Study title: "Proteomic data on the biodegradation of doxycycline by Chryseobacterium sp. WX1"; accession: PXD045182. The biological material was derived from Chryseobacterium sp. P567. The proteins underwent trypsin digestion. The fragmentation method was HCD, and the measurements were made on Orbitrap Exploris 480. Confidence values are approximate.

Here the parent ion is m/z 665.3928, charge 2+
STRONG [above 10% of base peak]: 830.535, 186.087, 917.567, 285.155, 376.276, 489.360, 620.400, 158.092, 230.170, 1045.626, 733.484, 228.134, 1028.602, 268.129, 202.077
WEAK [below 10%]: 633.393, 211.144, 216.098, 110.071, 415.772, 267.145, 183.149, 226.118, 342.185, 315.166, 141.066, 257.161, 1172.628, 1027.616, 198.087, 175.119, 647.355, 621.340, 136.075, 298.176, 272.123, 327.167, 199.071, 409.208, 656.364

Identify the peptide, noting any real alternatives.
NAVQSPLMLK[TMT6plex]
Certainty: secure

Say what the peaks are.
376.276 [y(1)], 489.360 [y(2)], 620.400 [y(3)], 733.484 [y(4)], 830.535 [y(5)], 415.772 [y(5)++], 917.567 [y(6)], 1045.626 [y(7)], 186.087 [b(2)], 285.155 [b(3)], 1027.616 [y(7)-H2O], 1028.602 [y(7)-NH3], 267.145 [b(3)-H2O], 268.129 [b(3)-NH3], 158.092 [a(2)], 257.161 [a(3)], 183.149 [PL-CO internal], 198.087 [QS-H2O internal], 211.144 [PL internal], 216.098 [QS internal], 228.134 [VQ internal], 298.176 [SPL internal], 315.166 [VQS internal], 342.185 [PLM internal], 230.170 [whole tag]